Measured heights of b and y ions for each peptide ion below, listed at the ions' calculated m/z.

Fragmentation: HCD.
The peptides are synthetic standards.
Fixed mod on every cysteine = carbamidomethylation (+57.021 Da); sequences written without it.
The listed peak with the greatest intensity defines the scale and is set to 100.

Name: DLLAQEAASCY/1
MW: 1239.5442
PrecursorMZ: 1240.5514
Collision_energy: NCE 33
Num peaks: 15
182.081 1 y1
229.118 69 b2
342.112 38 y2
342.202 100 b3
413.239 57 b4
429.144 14 y3
500.181 2 y4
541.298 15 b5
571.218 3 y5
670.341 31 b6
700.261 3 y6
741.378 18 b7
812.415 8 b8
828.319 2 y7
899.447 2 b9

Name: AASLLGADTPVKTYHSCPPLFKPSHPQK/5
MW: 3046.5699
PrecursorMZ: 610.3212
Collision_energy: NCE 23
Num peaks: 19
143.081 100 b2
147.113 10 y1
230.114 60 b3
343.198 39 b4
347.188 18 y6(2+)
372.224 32 y3
425.912 5 y11(3+)
456.282 31 b5
553.952 13 y14(3+)
638.364 24 y11(2+)
693.368 51 y6
717.710 9 y18(3+)
750.061 34 y19(3+)
761.895 18 y13(2+)
822.086 15 y21(3+)
845.765 27 y22(3+)
864.772 62 y23(3+)
886.935 11 b17(2+)
902.467 34 y24(3+)

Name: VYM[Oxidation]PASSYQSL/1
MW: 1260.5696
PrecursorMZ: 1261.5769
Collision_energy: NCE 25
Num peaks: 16
263.139 2 b2
347.193 1 y3
410.174 18 b3
507.227 1 b4
510.256 1 y4
578.264 14 b5
597.288 1 y5
665.296 10 b6
684.320 5 y6
752.328 11 b7
852.410 100 y8
915.392 16 b8
999.445 17 y9
1043.450 18 b9
1130.482 11 b10
1162.509 1 y10

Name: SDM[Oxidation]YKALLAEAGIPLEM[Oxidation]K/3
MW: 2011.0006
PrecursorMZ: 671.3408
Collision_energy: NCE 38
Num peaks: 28
147.113 7 y1
203.066 4 b2
212.099 3 y3(2+)
294.148 31 y2
317.167 18 y5(2+)
350.102 18 b3
356.652 1 b6(2+)
413.194 2 b7(2+)
423.191 10 y3
469.736 3 b8(2+)
513.165 8 b4
536.275 12 y4
537.779 1 y10(2+)
569.776 2 b10(2+)
633.328 100 y5
641.260 4 b5
690.347 1 b13(2+)
712.297 18 b6
746.412 4 y6
803.433 9 y7
825.381 23 b7
874.470 11 y8
938.465 12 b8
1003.513 2 y9
1009.502 11 b9
1074.550 2 y10
1138.545 3 b10
1266.604 1 b12

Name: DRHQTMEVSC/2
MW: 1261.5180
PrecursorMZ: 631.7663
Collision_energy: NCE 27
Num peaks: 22
179.048 57 y1
266.081 100 y2
272.135 5 b2
319.654 4 b5(2+)
365.149 12 y3
385.174 5 b6(2+)
409.194 5 b3
449.695 67 b7(2+)
494.192 4 y4
499.230 40 b8(2+)
537.253 11 b4
542.746 28 b9(2+)
574.253 2 y9(2+)
625.232 2 y5
638.300 7 b5
726.280 2 y6
769.341 11 b6
854.338 1 y7
898.384 29 b7
991.397 2 y8
997.452 39 b8
1084.484 14 b9

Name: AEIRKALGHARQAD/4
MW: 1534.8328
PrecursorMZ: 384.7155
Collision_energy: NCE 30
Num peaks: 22
134.045 17 y1
201.087 13 b2
205.082 3 y2
326.194 4 b9(3+)
335.206 3 b6(2+)
349.172 36 y6(2+)
377.683 13 y7(2+)
401.907 8 b11(3+)
408.230 8 y11(3+)
434.225 9 y8(2+)
444.593 17 b12(3+)
445.925 100 y12(3+)
469.744 5 y9(2+)
488.788 6 b9(2+)
488.939 94 y13(3+)
533.791 7 y10(2+)
560.279 55 y5
598.367 5 b5
602.357 5 b11(2+)
697.338 9 y6
754.359 16 y7
867.443 4 y8

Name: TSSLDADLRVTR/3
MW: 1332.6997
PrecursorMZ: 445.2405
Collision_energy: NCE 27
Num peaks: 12
175.119 2 y1
189.087 12 b2
276.119 1 b3
322.714 35 y5(2+)
375.235 1 y3
380.227 1 y6(2+)
415.746 13 y7(2+)
473.259 24 y8(2+)
529.801 19 y9(2+)
573.317 100 y10(2+)
616.833 37 y11(2+)
644.420 1 y5

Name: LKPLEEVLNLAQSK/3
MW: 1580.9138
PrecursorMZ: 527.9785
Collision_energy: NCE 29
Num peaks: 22
147.113 15 y1
234.145 12 y2
242.186 22 b2
273.666 5 y5(2+)
330.687 7 y6(2+)
355.708 8 b6(2+)
362.203 16 y3
387.229 9 y7(2+)
405.242 10 b7(2+)
433.241 67 y4
546.325 39 y5
581.366 4 b5
660.367 100 y6
670.875 21 y12(2+)
710.408 33 b6
773.452 36 y7
809.477 49 b7
872.520 5 y8
922.561 10 b8
1001.563 4 y9
1036.604 9 b9
1130.605 6 y10

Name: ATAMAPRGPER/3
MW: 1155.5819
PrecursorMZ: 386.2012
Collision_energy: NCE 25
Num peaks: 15
173.092 8 b2
175.119 5 y1
244.129 1 b3
307.672 1 y5(2+)
350.184 1 b7(2+)
356.198 4 y6(2+)
375.170 1 b4
391.717 12 y7(2+)
401.214 1 y3
427.221 1 b9(2+)
457.237 31 y8(2+)
458.236 5 y4
492.756 100 y9(2+)
543.280 25 y10(2+)
711.390 1 y6

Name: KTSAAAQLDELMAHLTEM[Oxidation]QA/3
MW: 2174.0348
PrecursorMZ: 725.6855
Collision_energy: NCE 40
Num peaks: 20
218.114 32 y2
230.150 21 b2
265.650 13 b6(2+)
329.680 10 b7(2+)
365.149 18 y3
388.219 17 b4
459.256 75 b5
508.256 15 b10(2+)
530.293 97 b6
564.798 11 b11(2+)
658.352 100 b7
734.367 37 b14(2+)
771.436 29 b8
790.909 11 b15(2+)
841.433 11 b16(2+)
886.463 47 b9
1015.505 56 b10
1128.589 33 b11
1259.630 11 b12
1330.667 27 b13

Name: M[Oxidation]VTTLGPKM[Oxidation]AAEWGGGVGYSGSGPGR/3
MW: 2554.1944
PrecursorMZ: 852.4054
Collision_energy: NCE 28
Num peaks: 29
175.119 3 y1
247.111 15 b2
348.159 8 b3
386.215 7 y4
468.730 3 y10(2+)
473.247 5 y5
530.268 18 y6
567.288 3 b11(2+)
617.300 27 y7
619.312 6 b6
631.810 6 b12(2+)
647.302 11 y14(2+)
716.365 3 b7
753.360 12 b14(2+)
780.363 19 y8
781.871 5 b15(2+)
810.381 14 b16(2+)
837.385 100 y9
888.426 7 b18(2+)
936.453 13 y10
993.475 13 y11
1050.496 28 y12
1054.005 6 y22(2+)
1107.518 44 y13
1133.569 5 b11
1155.053 10 y24(2+)
1262.612 16 b12
1293.597 9 y14
1422.640 4 y15